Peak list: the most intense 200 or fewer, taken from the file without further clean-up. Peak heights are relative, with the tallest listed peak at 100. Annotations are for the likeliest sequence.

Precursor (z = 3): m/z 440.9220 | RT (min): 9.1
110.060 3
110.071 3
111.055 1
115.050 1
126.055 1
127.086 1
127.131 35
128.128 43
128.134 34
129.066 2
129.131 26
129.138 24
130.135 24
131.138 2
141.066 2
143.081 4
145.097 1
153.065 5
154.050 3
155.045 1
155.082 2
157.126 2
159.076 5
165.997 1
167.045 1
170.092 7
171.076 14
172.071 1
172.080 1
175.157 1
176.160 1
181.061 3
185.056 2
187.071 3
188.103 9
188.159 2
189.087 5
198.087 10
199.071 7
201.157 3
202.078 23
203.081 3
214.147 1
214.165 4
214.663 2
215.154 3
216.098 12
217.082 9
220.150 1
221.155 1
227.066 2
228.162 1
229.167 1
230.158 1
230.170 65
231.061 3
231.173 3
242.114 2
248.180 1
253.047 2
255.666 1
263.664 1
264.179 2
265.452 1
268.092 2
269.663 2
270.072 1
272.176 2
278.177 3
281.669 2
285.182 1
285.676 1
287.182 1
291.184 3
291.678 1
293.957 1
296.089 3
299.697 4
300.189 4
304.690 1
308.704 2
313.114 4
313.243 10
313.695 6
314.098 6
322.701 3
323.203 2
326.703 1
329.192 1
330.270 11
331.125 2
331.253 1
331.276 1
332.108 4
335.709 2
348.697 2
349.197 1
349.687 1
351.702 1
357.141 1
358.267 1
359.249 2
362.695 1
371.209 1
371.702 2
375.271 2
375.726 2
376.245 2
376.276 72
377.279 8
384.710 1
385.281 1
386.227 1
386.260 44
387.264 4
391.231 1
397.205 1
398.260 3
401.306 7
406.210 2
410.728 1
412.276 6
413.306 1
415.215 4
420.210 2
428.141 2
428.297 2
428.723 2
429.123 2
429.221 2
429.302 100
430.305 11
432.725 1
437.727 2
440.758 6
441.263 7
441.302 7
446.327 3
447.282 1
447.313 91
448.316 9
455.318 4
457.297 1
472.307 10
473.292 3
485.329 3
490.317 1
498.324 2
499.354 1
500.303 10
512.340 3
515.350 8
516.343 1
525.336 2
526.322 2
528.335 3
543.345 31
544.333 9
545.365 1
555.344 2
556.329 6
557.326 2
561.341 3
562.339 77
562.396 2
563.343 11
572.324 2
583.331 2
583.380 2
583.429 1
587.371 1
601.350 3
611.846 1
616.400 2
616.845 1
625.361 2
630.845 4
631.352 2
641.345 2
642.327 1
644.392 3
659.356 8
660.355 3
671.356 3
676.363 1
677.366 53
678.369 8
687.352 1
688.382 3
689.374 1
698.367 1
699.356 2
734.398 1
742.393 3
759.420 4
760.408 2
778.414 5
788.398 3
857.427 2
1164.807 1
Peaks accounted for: y1 (376.276) | y2 (447.313) | y3 (562.339) | y4 (677.366) | y5 (778.414) | y7++ (625.361) | b2 (429.302) | b2++ (215.154) | b3 (543.345) | b3++ (272.176) | b4 (644.392) | b4++ (322.701) | b5 (759.420) | b6++ (437.727) | y1-H2O (358.267) | y1-NH3 (359.249) | y3-H2O (544.333) | y4-H2O (659.356) | y5-H2O (760.408) | y7-NH3++ (616.845) | b2-NH3 (412.276) | b3-H2O (525.336) | b3-NH3 (526.322) | b3-NH3++ (263.664) | b4-H2O++ (313.695) | b5-NH3 (742.393) | b5-H2O++ (371.209) | b5-NH3++ (371.702) | b6-NH3 (857.427) | b6-H2O++ (428.723) | a2 (401.306) | a3 (515.350) | a4 (616.400) | internal-DA-CO (159.076) | internal-DA (187.071) | internal-NT-CO (188.103) | internal-TD-CO (189.087) | internal-NT-H2O (198.087) | internal-TD-H2O (199.071) | internal-NT (216.098) | internal-TD (217.082) | internal-DD (231.061) | internal-NTD-H2O (313.114) | internal-TDD-H2O (314.098) | internal-NTD (331.125) | internal-TDD (332.108) | internal-K[TMT6plex]N (472.307) | internal-K[TMT6plex]NTD (688.382) | intact tag (230.170) | reporter (127.131) | reporter (128.128) | reporter (128.134) | reporter (129.131) | reporter (129.138) | reporter (130.135) | reporter (131.138) | intact tag isotope (231.173) | b4++ isotope (323.203) | y1 isotope (377.279) | b2 isotope (430.305) | y2 isotope (448.316) | y3 isotope (563.343) | y4-H2O isotope (660.355) | y4 isotope (678.369)
What it could be: {"AK[TMT6plex]NTDDAK[TMT6plex]": "firm"}
Modifications: a TMT 6/10/11-plex tag on K2 and a TMT 6/10/11-plex tag on K8; Chemical formula: C50[13C]8H99N13[15N]2O19; Theoretical neutral mass: 1319.7451 Da; Bonds covered: 7 of 7; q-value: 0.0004; Observed mass: 1319.744 Da

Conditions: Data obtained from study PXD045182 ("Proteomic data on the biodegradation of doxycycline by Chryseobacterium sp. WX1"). Taxon: Chryseobacterium sp. P567. Recorded for this sample: strain: WX1; material: cells; time: 24 h; medium: doxycycline degradation medium. The digestion used trypsin. MS/MS on Orbitrap Exploris 480, fragmentation by HCD.